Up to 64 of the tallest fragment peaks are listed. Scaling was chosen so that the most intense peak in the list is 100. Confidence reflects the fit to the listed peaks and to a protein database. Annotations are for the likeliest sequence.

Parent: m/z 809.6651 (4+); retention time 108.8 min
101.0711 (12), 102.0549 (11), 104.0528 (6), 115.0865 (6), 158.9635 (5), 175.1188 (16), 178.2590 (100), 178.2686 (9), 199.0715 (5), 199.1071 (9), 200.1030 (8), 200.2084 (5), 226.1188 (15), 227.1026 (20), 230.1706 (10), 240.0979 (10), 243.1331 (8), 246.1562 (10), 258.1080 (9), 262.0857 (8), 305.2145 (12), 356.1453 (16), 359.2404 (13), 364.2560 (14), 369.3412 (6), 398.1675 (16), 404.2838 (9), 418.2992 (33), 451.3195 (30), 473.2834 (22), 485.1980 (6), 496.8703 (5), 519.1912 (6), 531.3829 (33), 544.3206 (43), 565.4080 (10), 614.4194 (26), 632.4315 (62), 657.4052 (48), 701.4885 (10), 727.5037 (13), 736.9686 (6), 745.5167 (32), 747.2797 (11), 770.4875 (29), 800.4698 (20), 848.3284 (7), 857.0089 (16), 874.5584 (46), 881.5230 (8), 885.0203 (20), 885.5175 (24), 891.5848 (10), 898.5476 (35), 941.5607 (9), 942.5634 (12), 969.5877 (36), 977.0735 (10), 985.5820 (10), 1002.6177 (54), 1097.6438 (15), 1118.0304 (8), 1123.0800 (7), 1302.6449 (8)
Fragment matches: 175.1188 (y1) | 246.1562 (y2) | 359.2404 (y3) | 473.2834 (y4) | 544.3206 (y5) | 657.4052 (y6) | 770.4875 (y7) | 898.5476 (y8) | 969.5877 (y9) | 1097.6438 (y10) | 418.2992 (b1) | 531.3829 (b2) | 632.4315 (b3) | 745.5167 (b4) | 874.5584 (b5) | 1002.6177 (b6) | 881.5230 (y8-NH3) | 614.4194 (b3-H2O) | 727.5037 (b4-H2O) | 985.5820 (b6-NH3) | 200.1030 (internal QA) | 226.1188 (internal QP) | 240.0979 (internal EQ-H2O) | 243.1331 (internal LE) | 258.1080 (internal EQ) | 262.0857 (internal TC(+57.02)) | 398.1675 (internal PQGD) | 485.1980 (internal PQGDS) | 519.1912 (internal TC(+57.02)EQ) | 101.0711 (Imm-Q) | 102.0549 (Imm-E) | 104.0528 (Imm-M) | 305.2145 (intact tag)
ID: (+304.21)-LLTLEQPQGDSMMTC(+57.02)EQAQLLANLAR, 0.99
PTMs: a TMTpro tag on the N-terminus and carbamidomethylation on C15; Theoretical neutral mass: 3234.6371 Da; Error: -1.8 ppm; Backbone bonds with an ion: 16 of 25; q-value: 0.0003; From protein: Catechol O-methyltransferase domain-containing protein 1 (Comtd1, Q8BIG7); Protein positions: 74-99; Organism: Mus musculus; Residues whose order the peaks leave open: P7-E16

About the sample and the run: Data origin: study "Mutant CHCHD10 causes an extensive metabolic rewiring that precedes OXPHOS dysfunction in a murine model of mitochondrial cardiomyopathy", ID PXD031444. The material is from Mus musculus. Conditions of this sample: material: heart. The proteins underwent trypsin digestion. MS/MS on Orbitrap Fusion Lumos, fragmentation by HCD.